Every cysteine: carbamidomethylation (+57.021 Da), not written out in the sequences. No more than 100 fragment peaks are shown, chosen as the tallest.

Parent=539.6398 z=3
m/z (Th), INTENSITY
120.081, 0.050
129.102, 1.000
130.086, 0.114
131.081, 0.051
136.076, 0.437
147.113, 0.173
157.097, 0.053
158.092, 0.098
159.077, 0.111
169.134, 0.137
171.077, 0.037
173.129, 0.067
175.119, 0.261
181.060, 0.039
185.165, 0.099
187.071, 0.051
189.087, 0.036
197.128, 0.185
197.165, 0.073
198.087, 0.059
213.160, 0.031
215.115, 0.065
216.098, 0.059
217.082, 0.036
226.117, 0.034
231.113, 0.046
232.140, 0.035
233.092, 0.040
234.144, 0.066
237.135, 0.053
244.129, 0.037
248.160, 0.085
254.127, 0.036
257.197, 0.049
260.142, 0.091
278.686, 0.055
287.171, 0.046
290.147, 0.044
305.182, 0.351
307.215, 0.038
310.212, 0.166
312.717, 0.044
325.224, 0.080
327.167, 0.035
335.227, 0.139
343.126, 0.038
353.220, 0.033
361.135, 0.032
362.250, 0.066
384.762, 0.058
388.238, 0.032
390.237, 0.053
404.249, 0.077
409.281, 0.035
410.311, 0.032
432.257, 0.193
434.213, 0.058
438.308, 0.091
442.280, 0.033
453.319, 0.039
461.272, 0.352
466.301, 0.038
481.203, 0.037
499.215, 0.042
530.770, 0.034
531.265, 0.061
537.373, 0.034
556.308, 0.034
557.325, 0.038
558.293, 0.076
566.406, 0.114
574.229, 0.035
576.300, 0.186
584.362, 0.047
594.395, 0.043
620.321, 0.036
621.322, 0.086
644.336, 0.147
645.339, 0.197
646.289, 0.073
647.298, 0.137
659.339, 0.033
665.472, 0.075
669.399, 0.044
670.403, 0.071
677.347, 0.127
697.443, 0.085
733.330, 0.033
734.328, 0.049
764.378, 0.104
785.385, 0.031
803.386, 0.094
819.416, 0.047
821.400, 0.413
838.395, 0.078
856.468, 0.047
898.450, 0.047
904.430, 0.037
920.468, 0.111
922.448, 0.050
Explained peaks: y1-H2O at 129.10, y9 at 821.40, y5 at 461.27, y3 at 305.18, y6 at 576.30, y1 at 147.11, internal-PVL at 310.21, y7 at 677.35, y1-NH3 at 130.09, y10 at 920.47, y8 at 764.38, y9-H2O at 803.39, internal-KPVL at 438.31, b2 at 260.14, b6 at 697.44, y2 at 248.16, internal-KPV at 325.22, y4 at 404.25, y6-H2O at 558.29, b4-H2O^2 at 234.14, b5 at 584.36, y3-H2O at 287.17, internal-KKPV at 453.32, internal-PVLVG at 466.30, internal-VGS at 244.13, internal-PVLV at 409.28, internal-VGS-H2O at 226.12, y7-H2O at 659.34, internal-GSTD at 361.14, b3 at 388.24
Hits:
1) MKKPVLVGSTDGVGTK	99%
Modifications: none
Elemental formula: C70H125N19O22S
Calculated mass: 1615.8967 Da
Protein match: Phosphoribosylformylglycinamidine cyclo-ligase (purM, Q73N89)
Measured neutral mass: 1615.898 Da

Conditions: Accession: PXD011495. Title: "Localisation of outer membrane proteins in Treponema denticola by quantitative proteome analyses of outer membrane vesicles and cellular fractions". Sample from Treponema denticola ATCC 35405. Label-free proteomics of Treponema denticola outer membrane vesicles and cellular fractions to localise outer membrane proteins and lipoproteins. Whole cell samples are compared with other fractions across replicates. Sample details: strain: ATCC 35405. Digestion enzyme: trypsin. The instrument in this experiment was Q Exactive.